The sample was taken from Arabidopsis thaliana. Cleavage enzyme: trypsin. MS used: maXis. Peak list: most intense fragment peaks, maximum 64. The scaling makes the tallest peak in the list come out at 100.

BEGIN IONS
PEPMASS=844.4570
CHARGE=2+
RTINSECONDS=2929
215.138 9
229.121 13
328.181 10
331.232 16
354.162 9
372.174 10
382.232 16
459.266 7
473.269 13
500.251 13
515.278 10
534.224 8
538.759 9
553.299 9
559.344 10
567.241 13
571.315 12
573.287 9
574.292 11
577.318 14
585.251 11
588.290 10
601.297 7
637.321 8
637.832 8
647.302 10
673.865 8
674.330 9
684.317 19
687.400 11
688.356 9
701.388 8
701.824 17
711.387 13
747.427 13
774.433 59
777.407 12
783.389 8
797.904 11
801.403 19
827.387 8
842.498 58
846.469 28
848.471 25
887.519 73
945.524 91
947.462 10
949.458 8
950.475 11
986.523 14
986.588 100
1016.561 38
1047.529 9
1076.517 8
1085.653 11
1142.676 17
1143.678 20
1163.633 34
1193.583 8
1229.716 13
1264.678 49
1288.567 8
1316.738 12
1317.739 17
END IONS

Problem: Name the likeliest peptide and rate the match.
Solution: ELESSGVVISQDLALK
ID confidence: 0.99

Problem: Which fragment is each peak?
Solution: 331.232 [y3]; 559.344 [y5]; 687.400 [y6]; 774.433 [y7]; 887.519 [y8]; 986.588 [y9]; 1085.653 [y10]; 1142.676 [y11]; 1229.716 [y12]; 1316.738 [y13]; 372.174 [b3]; 801.403 [b8]; 354.162 [b3-H2O]; 585.251 [b6-H2O]; 684.317 [b7-H2O]; 783.389 [b8-H2O]; 215.138 [a2]; 1143.678 [y11 iso1]; 1317.739 [y13 iso1]

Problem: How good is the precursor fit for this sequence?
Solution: We calculate m/z 844.4593, so the error is -2.7 ppm.

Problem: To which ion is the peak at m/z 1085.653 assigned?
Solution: For m/z 1085.653, the assignment is y10: the last 10 residues (VVISQDLALK), charge 1+.

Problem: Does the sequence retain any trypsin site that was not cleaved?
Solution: No.

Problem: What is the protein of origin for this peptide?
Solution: Small ribosomal subunit protein mS81 (rPPR8) (At5g15980, Q8LPF1), residues 106 to 121 (other genes whose proteins hold it: 4).